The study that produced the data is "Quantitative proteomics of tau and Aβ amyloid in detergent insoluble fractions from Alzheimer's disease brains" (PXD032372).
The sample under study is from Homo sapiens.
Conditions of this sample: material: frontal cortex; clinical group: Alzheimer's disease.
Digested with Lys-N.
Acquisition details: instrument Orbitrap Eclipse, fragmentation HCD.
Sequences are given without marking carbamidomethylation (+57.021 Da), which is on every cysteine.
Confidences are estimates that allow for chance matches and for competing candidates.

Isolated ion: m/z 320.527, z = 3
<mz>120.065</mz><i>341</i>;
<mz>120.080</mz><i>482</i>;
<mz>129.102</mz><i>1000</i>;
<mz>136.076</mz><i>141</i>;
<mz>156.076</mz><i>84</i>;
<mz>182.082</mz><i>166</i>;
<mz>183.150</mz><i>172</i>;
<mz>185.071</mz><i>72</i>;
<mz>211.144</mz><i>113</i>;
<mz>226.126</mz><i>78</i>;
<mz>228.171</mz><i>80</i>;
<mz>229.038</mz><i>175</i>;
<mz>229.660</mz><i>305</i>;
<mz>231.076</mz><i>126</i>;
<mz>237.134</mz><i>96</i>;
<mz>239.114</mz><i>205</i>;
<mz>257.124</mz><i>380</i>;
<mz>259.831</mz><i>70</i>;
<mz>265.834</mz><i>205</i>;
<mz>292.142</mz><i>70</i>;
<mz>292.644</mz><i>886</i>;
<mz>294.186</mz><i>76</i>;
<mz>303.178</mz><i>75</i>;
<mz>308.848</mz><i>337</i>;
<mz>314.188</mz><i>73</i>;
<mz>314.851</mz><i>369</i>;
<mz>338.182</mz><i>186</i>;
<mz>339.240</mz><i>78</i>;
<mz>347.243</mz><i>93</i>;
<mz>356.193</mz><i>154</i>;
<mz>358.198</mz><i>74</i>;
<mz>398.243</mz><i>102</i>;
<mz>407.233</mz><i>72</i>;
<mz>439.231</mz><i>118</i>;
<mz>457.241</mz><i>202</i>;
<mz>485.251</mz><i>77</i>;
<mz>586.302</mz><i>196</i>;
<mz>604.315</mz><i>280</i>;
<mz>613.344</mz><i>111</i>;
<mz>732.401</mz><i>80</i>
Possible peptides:
#1 KVKFTVHT - 99%
Mods: none
Elemental formula: C45H74N12O11
Theoretical neutral mass: 958.5600 Da
Bonds covered: 6 of 7
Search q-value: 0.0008
Order taken from the database: K1-V2
Peak labels:
<mz>120.065</mz><i>341</i> "y1";
<mz>120.080</mz><i>482</i> "imm F";
<mz>129.102</mz><i>1000</i> "none";
<mz>136.076</mz><i>141</i> "none";
<mz>156.076</mz><i>84</i> "none";
<mz>182.082</mz><i>166</i> "none";
<mz>183.150</mz><i>172</i> "none";
<mz>185.071</mz><i>72</i> "none";
<mz>211.144</mz><i>113</i> "b2-NH3";
<mz>226.126</mz><i>78</i> "none";
<mz>228.171</mz><i>80</i> "b2";
<mz>229.038</mz><i>175</i> "none";
<mz>229.660</mz><i>305</i> "none";
<mz>231.076</mz><i>126</i> "none";
<mz>237.134</mz><i>96</i> "VH internal";
<mz>239.114</mz><i>205</i> "y2-H2O";
<mz>257.124</mz><i>380</i> "y2";
<mz>259.831</mz><i>70</i> "none";
<mz>265.834</mz><i>205</i> "none";
<mz>292.142</mz><i>70</i> "none";
<mz>292.644</mz><i>886</i> "none";
<mz>294.186</mz><i>76</i> "none";
<mz>303.178</mz><i>75</i> "none";
<mz>308.848</mz><i>337</i> "none";
<mz>314.188</mz><i>73</i> "none";
<mz>314.851</mz><i>369</i> "parent-NH3(3+)";
<mz>338.182</mz><i>186</i> "y3-H2O";
<mz>339.240</mz><i>78</i> "b3-NH3";
<mz>347.243</mz><i>93</i> "none";
<mz>356.193</mz><i>154</i> "y3";
<mz>358.198</mz><i>74</i> "none";
<mz>398.243</mz><i>102</i> "none";
<mz>407.233</mz><i>72</i> "y7-H2O(2+)";
<mz>439.231</mz><i>118</i> "y4-H2O";
<mz>457.241</mz><i>202</i> "y4";
<mz>485.251</mz><i>77</i> "FTVH internal";
<mz>586.302</mz><i>196</i> "y5-H2O";
<mz>604.315</mz><i>280</i> "y5";
<mz>613.344</mz><i>111</i> "none";
<mz>732.401</mz><i>80</i> "y6"